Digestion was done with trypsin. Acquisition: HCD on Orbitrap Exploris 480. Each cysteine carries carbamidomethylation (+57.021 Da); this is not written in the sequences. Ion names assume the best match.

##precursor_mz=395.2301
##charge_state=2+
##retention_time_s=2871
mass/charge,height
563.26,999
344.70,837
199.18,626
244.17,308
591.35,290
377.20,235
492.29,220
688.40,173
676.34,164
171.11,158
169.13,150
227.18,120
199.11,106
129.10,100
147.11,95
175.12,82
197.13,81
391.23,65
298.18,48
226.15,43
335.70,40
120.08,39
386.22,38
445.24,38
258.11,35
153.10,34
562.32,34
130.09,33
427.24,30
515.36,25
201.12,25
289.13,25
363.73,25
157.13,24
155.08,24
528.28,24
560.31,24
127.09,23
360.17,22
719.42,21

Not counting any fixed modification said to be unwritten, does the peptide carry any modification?
Modifications to report: none.

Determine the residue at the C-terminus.
Lysine, written K.

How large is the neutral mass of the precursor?
788.446 Da, i.e. (m/z − 1.00728) × 2.

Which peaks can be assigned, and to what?
344.70 = y6++, 244.17 = y2+, 591.35 = y5+, 688.40 = y6+, 171.11 = a2+, 169.13 = internal-PV-CO, 199.11 = b2+, 129.10 = y1-H2O+, 147.11 = y1+, 197.13 = internal-PV, 391.23 = y3+, 298.18 = b3+, 226.15 = y2-H2O+, 335.70 = y6-H2O++, 120.08 = Imm-F, 386.22 = precursor-H2O++, 445.24 = internal-PVTF, 130.09 = y1-NH3+, 201.12 = internal-VT, 528.28 = b5-H2O+

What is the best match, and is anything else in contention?
TPVTFPK (confidence 0.99)

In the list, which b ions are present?
b2 and b3.

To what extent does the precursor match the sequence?
With a calculated m/z of 395.2289, the error comes to +3.0 ppm.

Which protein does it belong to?
beta-glucosidase (DW780_14680, A0A414HL33, Bacteroides thetaiotaomicron), residues 565 to 571 (shared; other genes: 5).